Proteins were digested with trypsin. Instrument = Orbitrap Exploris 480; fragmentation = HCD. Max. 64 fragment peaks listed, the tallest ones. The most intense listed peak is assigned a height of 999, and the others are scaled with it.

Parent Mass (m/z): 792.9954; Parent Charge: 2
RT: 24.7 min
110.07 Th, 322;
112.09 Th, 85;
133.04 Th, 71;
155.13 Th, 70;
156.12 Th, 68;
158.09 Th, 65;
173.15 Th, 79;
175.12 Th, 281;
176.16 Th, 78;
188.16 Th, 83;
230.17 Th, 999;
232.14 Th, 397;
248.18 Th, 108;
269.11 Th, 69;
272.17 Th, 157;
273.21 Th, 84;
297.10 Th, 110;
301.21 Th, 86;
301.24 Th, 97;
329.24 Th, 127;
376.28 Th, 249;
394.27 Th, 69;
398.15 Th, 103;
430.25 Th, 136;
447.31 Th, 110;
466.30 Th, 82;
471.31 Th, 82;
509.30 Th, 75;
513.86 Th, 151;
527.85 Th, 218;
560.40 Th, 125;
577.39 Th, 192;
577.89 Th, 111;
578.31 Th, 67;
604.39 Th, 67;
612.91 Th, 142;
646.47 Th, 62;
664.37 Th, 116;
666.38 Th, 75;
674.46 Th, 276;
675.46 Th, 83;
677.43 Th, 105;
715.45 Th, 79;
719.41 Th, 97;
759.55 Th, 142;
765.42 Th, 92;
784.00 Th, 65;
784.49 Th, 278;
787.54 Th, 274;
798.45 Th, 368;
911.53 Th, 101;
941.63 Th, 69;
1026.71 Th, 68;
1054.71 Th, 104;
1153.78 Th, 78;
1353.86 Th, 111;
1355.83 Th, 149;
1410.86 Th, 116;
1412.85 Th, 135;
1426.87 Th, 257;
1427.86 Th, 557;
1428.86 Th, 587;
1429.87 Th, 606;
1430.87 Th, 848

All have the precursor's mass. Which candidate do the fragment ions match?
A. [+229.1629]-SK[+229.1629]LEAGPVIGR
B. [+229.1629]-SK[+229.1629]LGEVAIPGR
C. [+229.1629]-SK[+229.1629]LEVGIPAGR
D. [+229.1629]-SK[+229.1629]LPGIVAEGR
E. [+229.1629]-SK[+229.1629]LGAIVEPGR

D, which is [+229.1629]-SK[+229.1629]LPGIVAEGR. Matches among the b and y ions: 9 for A, 9 for B, 9 for C, 16 for D and 9 for E.

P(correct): 99%
Fragment assignments:
- 230.17: whole tag
- 232.14: y2+
- 798.45: y8+
- 175.12: y1+
- 784.49: precursor-NH3++
- 674.46: b2+
- 787.54: b3+
- 527.85: b6++
- 577.39: b7++
- 759.55: a3+
- 612.91: b8++
- 1410.86: b10+
- 1353.86: b9+
- 677.43: b9++
- 1054.71: b6+
- 911.53: y9+
- 112.09: R-NH3 immonium
- 471.31: b5++
- 1153.78: b7+
- 941.63: b5+
- 1026.71: a6+
- 604.39: b8-NH3++
- 158.09: y1-NH3+
- 784.00: precursor-H2O++
- 646.47: a2+